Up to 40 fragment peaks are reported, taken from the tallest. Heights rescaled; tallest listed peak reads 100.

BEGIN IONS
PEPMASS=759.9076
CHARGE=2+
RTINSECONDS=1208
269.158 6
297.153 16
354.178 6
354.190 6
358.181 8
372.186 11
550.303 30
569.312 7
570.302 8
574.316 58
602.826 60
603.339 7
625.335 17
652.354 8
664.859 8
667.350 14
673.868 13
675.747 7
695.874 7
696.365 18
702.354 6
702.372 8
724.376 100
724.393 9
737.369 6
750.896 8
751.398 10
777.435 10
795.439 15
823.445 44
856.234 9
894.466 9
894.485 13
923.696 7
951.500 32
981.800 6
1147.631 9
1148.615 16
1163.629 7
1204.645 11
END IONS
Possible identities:
* AGSVGPVGAVGPRGPSGP, probability 0.99
Modifications: none | Share of listed intensity explained: 83% | Backbone bonds with an ion: 13 of 17 | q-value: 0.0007 | Protein match: Collagen alpha-2(I) chain (Col1a2, Q01149) | Species: Mus musculus | Precursor neutral mass: 1517.801 Da
Ions assigned: b4-H2O (297.153), b5-H2O (354.178), b5 (372.186), b7-H2O (550.303), y6 (570.302), y13²⁺ (574.316), y14²⁺ (602.826), b8 (625.335), y15²⁺ (652.354), b16-H2O²⁺ (664.859), y7 (667.350), b16²⁺ (673.868), y16²⁺ (695.874), b9 (696.365), b17²⁺ (702.372), y8 (724.376), y17²⁺ (724.393), prec-H2O²⁺ (750.896), prec-NH3²⁺ (751.398), b10-H2O (777.435), b10 (795.439), y9 (823.445), y10 (894.485), y11 (951.500), y13 (1147.631), y14 (1204.645)

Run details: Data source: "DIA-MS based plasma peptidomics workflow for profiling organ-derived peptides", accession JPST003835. Sample: Mus musculus. Recorded for this sample: material: plasma; extract: endogenous peptide extract. No protease digestion was performed before the peptides were measured. Analysis was carried out on timsTOF HT.